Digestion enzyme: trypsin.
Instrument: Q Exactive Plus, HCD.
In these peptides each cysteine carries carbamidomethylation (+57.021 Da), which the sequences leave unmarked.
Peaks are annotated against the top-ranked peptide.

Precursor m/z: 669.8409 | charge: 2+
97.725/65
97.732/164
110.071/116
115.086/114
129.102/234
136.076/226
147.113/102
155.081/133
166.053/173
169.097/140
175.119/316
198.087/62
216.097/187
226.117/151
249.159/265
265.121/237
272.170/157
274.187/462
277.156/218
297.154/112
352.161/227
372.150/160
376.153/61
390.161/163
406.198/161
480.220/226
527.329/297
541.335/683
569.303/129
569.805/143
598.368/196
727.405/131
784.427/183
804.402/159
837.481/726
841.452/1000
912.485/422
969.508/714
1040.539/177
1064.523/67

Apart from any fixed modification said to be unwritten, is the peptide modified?
No modification to report.

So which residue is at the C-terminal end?
R = arginine.

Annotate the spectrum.
175.119 y1 | 527.329 y5 | 598.368 y6 | 727.405 y7 | 784.427 y8 | 841.452 y9 | 912.485 y10 | 969.508 y11 | 1040.539 y12 | 569.303 y13++ | 352.161 b5-H2O | 480.220 b7-H2O | 155.081 int(GP) | 169.097 int(PA) | 226.117 int(GPA) | 297.154 int(PAGA) | 569.805 y13++ M+1

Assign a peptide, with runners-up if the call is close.
  GSGPAGAGGEAPAALR (99%)

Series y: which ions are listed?
y1, y5, y6, y7, y8, y9, y10, y11, y12 and y13.

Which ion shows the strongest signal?
m/z 841.452: y9, the last 9 residues (GGEAPAALR), charge 1+.